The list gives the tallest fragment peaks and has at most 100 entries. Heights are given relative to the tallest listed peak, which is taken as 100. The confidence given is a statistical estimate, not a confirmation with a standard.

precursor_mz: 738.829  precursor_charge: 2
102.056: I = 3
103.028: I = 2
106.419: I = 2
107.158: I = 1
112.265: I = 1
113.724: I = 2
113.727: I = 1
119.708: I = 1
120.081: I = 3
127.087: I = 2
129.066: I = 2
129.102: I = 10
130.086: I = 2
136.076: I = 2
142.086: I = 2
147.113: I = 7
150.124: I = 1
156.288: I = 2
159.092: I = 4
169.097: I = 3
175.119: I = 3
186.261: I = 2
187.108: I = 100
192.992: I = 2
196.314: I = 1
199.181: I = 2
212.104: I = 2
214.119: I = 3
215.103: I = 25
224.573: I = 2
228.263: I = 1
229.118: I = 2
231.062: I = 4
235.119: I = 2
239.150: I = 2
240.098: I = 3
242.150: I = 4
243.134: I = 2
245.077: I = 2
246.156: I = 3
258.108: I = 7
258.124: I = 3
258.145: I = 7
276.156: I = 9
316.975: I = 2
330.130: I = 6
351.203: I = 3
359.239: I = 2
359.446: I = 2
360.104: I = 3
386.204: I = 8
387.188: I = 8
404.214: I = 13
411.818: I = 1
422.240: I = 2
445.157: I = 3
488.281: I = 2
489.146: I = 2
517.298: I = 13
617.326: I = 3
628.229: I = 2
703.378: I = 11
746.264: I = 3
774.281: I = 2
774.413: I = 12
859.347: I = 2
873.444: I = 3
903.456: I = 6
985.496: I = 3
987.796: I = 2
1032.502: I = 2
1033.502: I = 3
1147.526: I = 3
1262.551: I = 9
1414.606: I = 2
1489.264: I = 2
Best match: DVDDEEAWIQEK (very high)
Modifications: none
Elemental formula: C63H93N15O26
Explained intensity: 76%
Bonds covered: 10 of 11
Residues the ladder does not order: D1-V2
Annotated peaks:
* 187.108 = a2
* 215.103 = b2
* 404.214 = y3
* 517.298 = y4
* 774.413 = y6
* 703.378 = y5
* 129.102 = y1-H2O
* 1262.551 = y10
* 276.156 = y2
* 387.188 = y3-NH3
* 386.204 = y3-H2O
* 258.145 = y2-H2O
* 258.108 = internal QE
* 147.113 = y1
* 903.456 = y7
* 330.130 = b3
* 231.062 = internal DD
* 159.092 = immonium W
* 242.150 = internal IQ
* 240.098 = internal QE-H2O
* 360.104 = internal DDE
* 258.124 = internal AW
* 1147.526 = y9
* 445.157 = b4
* 1033.502 = y8 isotope
* 102.056 = immonium E
* 1032.502 = y8
* 489.146 = internal DDEE
* 774.281 = b7
* 245.077 = internal DE
* 130.086 = y1-NH3

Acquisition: Proteins were digested with trypsin. MS instrument: Q Exactive.